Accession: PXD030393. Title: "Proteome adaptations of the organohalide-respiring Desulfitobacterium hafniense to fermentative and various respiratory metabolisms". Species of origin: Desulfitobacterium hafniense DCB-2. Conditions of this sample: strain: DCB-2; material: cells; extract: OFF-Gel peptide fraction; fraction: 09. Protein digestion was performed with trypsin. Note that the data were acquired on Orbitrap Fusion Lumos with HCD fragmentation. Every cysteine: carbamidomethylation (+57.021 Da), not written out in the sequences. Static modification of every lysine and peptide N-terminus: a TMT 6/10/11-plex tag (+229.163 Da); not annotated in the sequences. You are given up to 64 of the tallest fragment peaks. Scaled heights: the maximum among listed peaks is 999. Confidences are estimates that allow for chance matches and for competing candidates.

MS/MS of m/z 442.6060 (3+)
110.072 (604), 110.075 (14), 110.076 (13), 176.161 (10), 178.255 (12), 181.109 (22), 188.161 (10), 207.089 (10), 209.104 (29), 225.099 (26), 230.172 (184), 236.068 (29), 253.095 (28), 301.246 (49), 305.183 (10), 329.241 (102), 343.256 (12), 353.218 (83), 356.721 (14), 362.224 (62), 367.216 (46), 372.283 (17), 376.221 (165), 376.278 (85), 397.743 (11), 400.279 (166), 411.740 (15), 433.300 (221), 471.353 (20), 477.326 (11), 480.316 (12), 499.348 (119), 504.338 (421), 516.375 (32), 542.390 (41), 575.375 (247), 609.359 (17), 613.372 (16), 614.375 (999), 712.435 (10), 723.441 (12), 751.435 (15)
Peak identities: 614.375 (b_4), 110.072 (immonium H), 504.338 (y_3), 575.375 (y_4), 433.300 (y_2), 230.172 (whole tag), 400.279 (b_2), 376.221 (b_5^2), 499.348 (b_3), 329.241 (b_1), 376.278 (y_1), 301.246 (a_1), 367.216 (b_5-H2O^2), 209.104 (HA internal), 253.095 (N(deam)H internal), 225.099 (N(deam)H-CO internal), 181.109 (HA-CO internal), 471.353 (a_3), 372.283 (a_2), 411.740 (b_6^2), 751.435 (b_5), 356.721 (y_5^2), 723.441 (a_5), 712.435 (y_5)
Candidates, best first: {"VAVN(deam)HAAGK": "99%"}
Elemental formula: C53[13C]8H102N14[15N]2O16 | Theoretical neutral mass: 1324.7869 Da | Mass error: +7.0 ppm | Matched intensity: 90% | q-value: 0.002 | Measured neutral mass: 1324.796 Da